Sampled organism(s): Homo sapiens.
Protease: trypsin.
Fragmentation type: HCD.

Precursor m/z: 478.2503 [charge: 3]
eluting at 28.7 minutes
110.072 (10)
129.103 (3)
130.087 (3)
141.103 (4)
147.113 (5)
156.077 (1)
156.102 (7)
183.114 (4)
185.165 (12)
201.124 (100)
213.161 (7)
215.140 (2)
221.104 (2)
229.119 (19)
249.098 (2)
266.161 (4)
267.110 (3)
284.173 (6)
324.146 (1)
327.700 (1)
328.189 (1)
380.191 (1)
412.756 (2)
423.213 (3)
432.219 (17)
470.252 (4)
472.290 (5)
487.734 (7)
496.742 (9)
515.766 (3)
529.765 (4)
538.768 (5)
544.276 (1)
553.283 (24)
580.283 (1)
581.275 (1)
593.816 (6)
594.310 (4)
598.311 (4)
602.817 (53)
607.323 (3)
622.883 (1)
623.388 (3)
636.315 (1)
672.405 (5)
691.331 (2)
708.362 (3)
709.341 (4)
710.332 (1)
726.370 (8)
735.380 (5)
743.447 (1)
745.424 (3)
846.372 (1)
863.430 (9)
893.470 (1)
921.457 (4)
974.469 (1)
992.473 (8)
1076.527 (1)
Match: N(deam)IVLEHQQWHK [99%]
Modifications: deamidation on N1
Formula: C65H97N19O18
Monoisotopic mass: 1431.7259 Da
Intensity explained: 79%
Residues the ladder does not order: N1-I2
Identified fragments:
110.072 (10) (Imm-H)
129.103 (3) (y1-H2O)
130.087 (3) (y1-NH3)
141.103 (4) (none)
147.113 (5) (y1)
156.077 (1) (none)
156.102 (7) (none)
183.114 (4) (none)
185.165 (12) (int(IV-CO))
201.124 (100) (a2)
213.161 (7) (int(IV))
215.140 (2) (none)
221.104 (2) (none)
229.119 (19) (b2)
249.098 (2) (int(EH-H2O))
266.161 (4) (y2-H2O)
267.110 (3) (int(EH))
284.173 (6) (y2)
324.146 (1) (int(WH))
327.700 (1) (none)
328.189 (1) (b3)
380.191 (1) (int(LEH))
412.756 (2) (none)
423.213 (3) (none)
432.219 (17) (y6^2)
470.252 (4) (y3)
472.290 (5) (none)
487.734 (7) (y7-H2O^2)
496.742 (9) (y7^2)
515.766 (3) (none)
529.765 (4) (none)
538.768 (5) (none)
544.276 (1) (y8-H2O^2)
553.283 (24) (y8^2)
580.283 (1) (none)
581.275 (1) (none)
593.816 (6) (y9-H2O^2)
594.310 (4) (none)
598.311 (4) (y4)
602.817 (53) (y9^2)
607.323 (3) (none)
622.883 (1) (none)
623.388 (3) (none)
636.315 (1) (none)
672.405 (5) (none)
691.331 (2) (none)
708.362 (3) (none)
709.341 (4) (y5-NH3)
710.332 (1) (none)
726.370 (8) (y5)
735.380 (5) (none)
743.447 (1) (none)
745.424 (3) (none)
846.372 (1) (none)
863.430 (9) (y6)
893.470 (1) (none)
921.457 (4) (none)
974.469 (1) (y7-H2O)
992.473 (8) (y7)
1076.527 (1) (none)